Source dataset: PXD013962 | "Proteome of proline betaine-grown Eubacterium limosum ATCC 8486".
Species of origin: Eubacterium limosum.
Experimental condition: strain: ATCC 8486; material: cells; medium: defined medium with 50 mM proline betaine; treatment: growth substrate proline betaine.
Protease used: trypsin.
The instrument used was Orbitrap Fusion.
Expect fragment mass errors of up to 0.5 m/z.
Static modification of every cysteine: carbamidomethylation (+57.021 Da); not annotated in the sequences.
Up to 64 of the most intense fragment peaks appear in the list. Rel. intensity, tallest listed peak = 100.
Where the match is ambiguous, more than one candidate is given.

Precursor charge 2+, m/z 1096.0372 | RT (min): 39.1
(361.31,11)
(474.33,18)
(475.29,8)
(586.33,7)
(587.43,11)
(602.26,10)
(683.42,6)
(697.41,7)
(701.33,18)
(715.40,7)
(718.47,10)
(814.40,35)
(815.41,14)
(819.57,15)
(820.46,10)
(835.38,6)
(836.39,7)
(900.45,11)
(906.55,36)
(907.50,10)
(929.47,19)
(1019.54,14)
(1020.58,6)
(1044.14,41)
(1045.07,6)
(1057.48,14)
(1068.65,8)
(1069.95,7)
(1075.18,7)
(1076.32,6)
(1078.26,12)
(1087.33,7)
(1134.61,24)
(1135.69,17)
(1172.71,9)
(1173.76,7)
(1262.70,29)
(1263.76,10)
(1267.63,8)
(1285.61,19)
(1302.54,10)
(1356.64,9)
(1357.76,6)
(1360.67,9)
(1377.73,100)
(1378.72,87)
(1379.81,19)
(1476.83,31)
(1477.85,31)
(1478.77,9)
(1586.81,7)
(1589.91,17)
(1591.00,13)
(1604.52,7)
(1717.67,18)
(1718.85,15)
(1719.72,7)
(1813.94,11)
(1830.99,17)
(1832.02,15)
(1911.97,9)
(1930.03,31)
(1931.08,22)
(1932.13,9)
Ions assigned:
- 361.31: y3
- 474.33: y4
- 587.43: y5
- 718.47: y6
- 819.57: y7
- 906.55: y8
- 1019.54: y9
- 1134.61: y10
- 1262.70: y11
- 1377.73: y12
- 1476.83: y13
- 1589.91: y14
- 602.26: b5
- 715.40: b6
- 814.40: b7
- 929.47: b8
- 1057.48: b9
- 1285.61: b11
- 1717.67: b15
- 1930.03: b17
- 701.33: y6-NH3
- 1360.67: y12-NH3
- 697.41: b6-H2O
- 1267.63: b11-H2O
- 1586.81: b14-H2O
- 1813.94: b16-NH3
- 1911.97: b17-H2O
- 1830.99: b16 or y16-NH3
- 475.29: y4 isotope
- 815.41: b7 isotope
- 907.50: y8 isotope
- 1020.58: y9 isotope
- 1135.69: y10 isotope
- 1263.76: y11 isotope
- 1378.72: y12 isotope
- 1477.85: y13 isotope
- 1591.00: y14 isotope
- 1931.08: b17 isotope
Top hit: IDDEELVDQDLSTMLLVDK, 0.99
Calculated monoisotopic mass: 2190.0613 Da | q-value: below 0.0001 | Order not shown by the fragments: I1-E5, D18-K19